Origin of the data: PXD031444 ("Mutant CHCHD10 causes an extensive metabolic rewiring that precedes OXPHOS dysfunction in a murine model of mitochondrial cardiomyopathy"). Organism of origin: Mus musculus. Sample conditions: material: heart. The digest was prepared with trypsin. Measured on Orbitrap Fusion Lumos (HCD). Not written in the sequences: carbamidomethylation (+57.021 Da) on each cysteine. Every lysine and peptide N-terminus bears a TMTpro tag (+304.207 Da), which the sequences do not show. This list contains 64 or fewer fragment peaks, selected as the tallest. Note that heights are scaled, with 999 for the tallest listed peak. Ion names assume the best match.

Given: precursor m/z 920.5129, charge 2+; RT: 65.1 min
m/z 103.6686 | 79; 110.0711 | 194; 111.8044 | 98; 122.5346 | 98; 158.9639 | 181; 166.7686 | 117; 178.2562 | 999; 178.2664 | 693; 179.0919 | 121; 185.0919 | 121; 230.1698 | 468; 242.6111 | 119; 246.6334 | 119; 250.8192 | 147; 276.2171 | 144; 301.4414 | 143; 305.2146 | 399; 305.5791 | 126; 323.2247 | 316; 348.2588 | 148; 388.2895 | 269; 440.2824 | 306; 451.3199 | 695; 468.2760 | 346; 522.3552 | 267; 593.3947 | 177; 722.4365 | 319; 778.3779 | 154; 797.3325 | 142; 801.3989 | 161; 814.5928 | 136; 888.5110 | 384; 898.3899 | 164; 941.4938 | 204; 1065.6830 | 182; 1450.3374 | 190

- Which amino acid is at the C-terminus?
  Lysine, K.

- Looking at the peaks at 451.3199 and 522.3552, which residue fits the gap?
  The gap comes to 71.0353. The residue that fits is alanine (A), residue mass 71.0371.

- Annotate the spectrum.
  451.32: y1, 522.36: y2, 593.39: y3, 722.44: y4, 468.28: b1, 778.38: b3, 440.28: a1, 888.51: precursor-CH4SO^2+, 305.21: whole tag

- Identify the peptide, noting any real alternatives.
  1. YYM(ox)LNIEAAK 99%

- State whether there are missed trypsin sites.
  It has none.

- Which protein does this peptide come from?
  Sorting nexin-5 (Snx5, Q9D8U8), residues 297 to 306.

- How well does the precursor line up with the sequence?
  Since the calculated m/z is 920.5122, the error works out to +0.8 ppm.

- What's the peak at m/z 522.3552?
  m/z 522.3552 corresponds to y2, i.e. the last 2 residues (AK), charge 1+.